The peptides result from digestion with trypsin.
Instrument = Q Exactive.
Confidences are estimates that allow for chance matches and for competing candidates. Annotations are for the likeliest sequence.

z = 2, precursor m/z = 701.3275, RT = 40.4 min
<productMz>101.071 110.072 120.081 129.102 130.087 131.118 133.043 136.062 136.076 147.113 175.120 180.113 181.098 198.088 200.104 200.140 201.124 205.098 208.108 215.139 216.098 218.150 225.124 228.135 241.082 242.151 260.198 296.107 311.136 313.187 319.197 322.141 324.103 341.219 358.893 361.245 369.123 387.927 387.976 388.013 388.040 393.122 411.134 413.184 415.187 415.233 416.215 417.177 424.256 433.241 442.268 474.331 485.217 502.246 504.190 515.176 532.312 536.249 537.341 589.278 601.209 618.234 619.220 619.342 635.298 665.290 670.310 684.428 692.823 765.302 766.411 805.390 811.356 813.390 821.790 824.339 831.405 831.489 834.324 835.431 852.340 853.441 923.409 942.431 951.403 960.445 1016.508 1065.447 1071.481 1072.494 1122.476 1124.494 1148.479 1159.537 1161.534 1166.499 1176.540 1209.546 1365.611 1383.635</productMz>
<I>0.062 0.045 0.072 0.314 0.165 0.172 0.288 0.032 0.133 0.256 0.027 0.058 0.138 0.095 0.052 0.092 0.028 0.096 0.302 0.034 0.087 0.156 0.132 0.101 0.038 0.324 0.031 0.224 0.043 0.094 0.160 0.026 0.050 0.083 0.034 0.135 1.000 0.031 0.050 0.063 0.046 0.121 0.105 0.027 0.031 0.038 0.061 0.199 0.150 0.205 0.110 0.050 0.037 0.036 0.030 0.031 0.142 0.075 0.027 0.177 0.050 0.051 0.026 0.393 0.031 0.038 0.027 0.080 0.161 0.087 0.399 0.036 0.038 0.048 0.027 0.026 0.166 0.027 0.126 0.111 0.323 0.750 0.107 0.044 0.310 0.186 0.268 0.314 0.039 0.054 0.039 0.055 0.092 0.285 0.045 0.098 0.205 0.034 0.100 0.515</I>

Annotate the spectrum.
ion	m/z
y1 +K	147.113
y2 +A	218.150
y3 +T	319.197
y4 +N	433.241
y5 +V	532.312
y6 +S	619.342
y7 +F	766.411
y8 +S	853.441
y9 +Y	1016.508
y10 +C(cam)	1176.540
y1-H2O	129.102
y1-NH3	130.087
y2-H2O	200.140
y2-NH3	201.124
y4-H2O	415.233
y4-NH3	416.215
y8-H2O	835.431
b2-H2O	208.108
b3-NH3	369.123
b5-H2O	618.234
b5-NH3	619.220
b6-H2O	765.302
b7-H2O	852.340
b8-H2O	951.403
b9-H2O	1065.447
b10-H2O	1166.499
a1	101.071
prec-NH3²⁺	692.823
internal-NT-H2O	198.088
internal-NT	216.098
internal-C(cam)Y-CO	296.107
internal-SFS	322.141
internal-C(cam)Y	324.103
internal-C(cam)YS-H2O	393.122
internal-C(cam)YS	411.134
imm. F	120.081
imm. C(cam)	133.043
imm. Y	136.076

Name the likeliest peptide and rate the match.
1. QPC(cam)YSFSVNTAK (secure, 99%)
Likely co-fragmented peptide: IQAQEELSHAM(ox)K/2 at m/z 700.85, with b2 242.151, b3 313.187, y4 502.246, y5 589.278, y7 831.405, y8 960.445, y10 1159.537